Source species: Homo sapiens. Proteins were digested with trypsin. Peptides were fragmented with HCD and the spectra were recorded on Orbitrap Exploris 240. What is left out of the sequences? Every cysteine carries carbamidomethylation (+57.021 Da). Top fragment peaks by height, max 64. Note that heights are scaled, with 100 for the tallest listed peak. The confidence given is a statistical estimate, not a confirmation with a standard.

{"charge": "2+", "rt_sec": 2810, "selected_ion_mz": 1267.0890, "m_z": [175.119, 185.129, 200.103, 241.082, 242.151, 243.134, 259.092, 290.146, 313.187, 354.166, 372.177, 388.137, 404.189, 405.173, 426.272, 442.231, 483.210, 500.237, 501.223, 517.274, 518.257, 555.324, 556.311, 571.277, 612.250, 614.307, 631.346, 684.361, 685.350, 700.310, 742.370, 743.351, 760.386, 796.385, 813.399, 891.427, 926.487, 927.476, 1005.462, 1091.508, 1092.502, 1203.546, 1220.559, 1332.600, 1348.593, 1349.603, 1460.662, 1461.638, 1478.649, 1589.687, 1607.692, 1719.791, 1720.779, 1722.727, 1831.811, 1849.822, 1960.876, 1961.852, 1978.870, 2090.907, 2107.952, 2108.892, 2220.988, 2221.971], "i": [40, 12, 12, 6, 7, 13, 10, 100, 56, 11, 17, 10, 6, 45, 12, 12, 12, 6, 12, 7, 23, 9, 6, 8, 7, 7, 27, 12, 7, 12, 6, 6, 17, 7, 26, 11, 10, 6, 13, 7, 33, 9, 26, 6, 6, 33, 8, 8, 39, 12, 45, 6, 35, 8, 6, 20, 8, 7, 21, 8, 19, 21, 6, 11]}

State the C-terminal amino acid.
Arginine, i.e. R.

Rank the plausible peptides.
IAQLEEELEEEQSNMELLN[+0.9840]DR (confidence 0.99)

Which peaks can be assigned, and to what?
290.15: y2
313.19: b3
1607.69: y13
405.17: y3
175.12: y1
1478.65: y12
1720.78: y14
1092.50: y9
1349.60: y11
631.35: y5
813.40: b7
1220.56: y10
518.26: y4
1978.87: y16
1849.82: y15
760.39: y6
372.18: LEE internal
243.13: LE internal
1005.46: y8
442.23: AQLE internal
1589.69: y13-H2O
501.22: LEEE internal
200.10: AQ internal
185.13: b2
684.36: b6
426.27: b4
354.17: LEE-H2O internal
891.43: y7
926.49: b8
259.09: EE internal
388.14: EEE internal
1203.55: y10-NH3
1461.64: y12-NH3
1961.85: y16-NH3
614.31: y5-NH3
242.15: QL internal
796.39: b7-NH3
2220.99: y18
500.24: QLEE internal
1831.81: y15-H2O
241.08: EE-H2O internal
742.37: y6-H2O
743.35: y6-NH3